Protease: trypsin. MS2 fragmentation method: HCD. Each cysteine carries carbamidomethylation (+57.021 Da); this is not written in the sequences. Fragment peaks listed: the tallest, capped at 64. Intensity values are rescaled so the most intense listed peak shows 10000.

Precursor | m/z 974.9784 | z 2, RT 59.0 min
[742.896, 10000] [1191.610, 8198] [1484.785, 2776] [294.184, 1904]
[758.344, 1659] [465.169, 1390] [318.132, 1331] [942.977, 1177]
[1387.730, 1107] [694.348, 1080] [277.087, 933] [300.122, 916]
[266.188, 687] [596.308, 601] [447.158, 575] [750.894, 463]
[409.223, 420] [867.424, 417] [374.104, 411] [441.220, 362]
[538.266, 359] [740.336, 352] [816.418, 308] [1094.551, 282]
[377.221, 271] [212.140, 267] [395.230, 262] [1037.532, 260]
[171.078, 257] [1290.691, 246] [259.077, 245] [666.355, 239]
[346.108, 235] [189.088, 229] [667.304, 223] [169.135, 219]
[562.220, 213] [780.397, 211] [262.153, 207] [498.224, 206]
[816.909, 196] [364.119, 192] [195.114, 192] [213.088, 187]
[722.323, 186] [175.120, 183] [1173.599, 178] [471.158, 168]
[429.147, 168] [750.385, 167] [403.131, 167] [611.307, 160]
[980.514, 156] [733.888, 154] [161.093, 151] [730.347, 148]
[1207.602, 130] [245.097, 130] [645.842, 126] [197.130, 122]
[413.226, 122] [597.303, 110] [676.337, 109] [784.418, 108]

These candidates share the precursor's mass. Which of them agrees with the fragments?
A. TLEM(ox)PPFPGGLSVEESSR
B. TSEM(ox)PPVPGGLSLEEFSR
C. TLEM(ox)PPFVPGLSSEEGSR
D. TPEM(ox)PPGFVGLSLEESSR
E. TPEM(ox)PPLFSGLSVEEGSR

Selected: B, TSEM(ox)PPVPGGLSLEEFSR. Counting the matched b and y ions gives 2 for A, 22 for B, 2 for C, 2 for D and 3 for E.

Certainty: confident
Assigned peaks:
175.120  y1
262.153  y2
409.223  y3
538.266  y4
667.304  y5
780.397  y6
867.424  y7
980.514  y8
1037.532  y9
1094.551  y10
1191.610  y11
596.308  y11²⁺
645.842  y12²⁺
1387.730  y13
1484.785  y14
742.896  y14²⁺
816.418  y15²⁺
189.088  b2
318.132  b3
465.169  b4
562.220  b5
758.344  b7
1173.599  y11-H2O
733.888  y14-H2O²⁺
784.418  y15-CH4SO²⁺
171.078  b2-H2O
300.122  b3-H2O
447.158  b4-H2O
498.224  b5-CH4SO
694.348  b7-CH4SO
740.336  b7-H2O
161.093  a2
730.347  a7
942.977  prec-CH4SO²⁺
169.135  int. PV-CO
195.114  int. PP
197.130  int. PV
245.097  int. M(ox)P
259.077  int. EM(ox)-H2O
277.087  int. EM(ox)
294.184  int. PPV
346.108  int. SEM(ox)-H2O
364.119  int. SEM(ox)
441.220  int. M(ox)PPV